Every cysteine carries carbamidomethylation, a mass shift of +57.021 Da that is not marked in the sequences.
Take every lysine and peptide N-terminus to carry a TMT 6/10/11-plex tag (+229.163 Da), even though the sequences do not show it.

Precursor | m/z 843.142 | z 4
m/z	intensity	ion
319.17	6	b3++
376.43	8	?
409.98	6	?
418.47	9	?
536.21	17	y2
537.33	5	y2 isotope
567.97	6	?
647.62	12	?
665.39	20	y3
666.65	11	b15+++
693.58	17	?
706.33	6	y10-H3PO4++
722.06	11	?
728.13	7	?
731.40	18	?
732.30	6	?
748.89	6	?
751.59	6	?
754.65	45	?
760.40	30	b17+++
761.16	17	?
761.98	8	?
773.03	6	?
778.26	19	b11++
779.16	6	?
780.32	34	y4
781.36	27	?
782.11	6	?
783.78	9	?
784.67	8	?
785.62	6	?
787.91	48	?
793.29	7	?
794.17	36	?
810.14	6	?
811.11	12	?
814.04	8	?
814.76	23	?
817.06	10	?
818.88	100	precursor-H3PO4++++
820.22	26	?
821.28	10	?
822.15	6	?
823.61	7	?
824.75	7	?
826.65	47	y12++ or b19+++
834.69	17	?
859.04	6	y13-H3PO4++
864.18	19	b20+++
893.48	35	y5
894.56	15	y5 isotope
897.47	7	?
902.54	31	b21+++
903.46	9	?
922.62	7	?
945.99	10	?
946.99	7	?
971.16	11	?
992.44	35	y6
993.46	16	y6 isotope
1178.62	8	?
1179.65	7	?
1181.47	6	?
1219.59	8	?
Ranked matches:
1. NHRESNSNQCVYAAHNS(+79.97)VVIDECK (favoured)
2. NHRESNSNQCVY(+79.97)AAHNSVVIDECK (outside chance)
Precursor neutral mass: 3368.539 Da

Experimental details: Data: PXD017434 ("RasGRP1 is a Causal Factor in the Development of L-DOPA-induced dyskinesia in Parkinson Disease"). Sample from Mus musculus. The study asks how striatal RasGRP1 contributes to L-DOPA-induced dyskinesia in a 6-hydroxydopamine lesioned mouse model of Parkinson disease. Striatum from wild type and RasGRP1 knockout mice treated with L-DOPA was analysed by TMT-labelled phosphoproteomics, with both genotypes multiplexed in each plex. Protein digestion was performed with trypsin. Setup: Orbitrap Fusion, CID. Fragment m/z values are accurate only to about 0.5.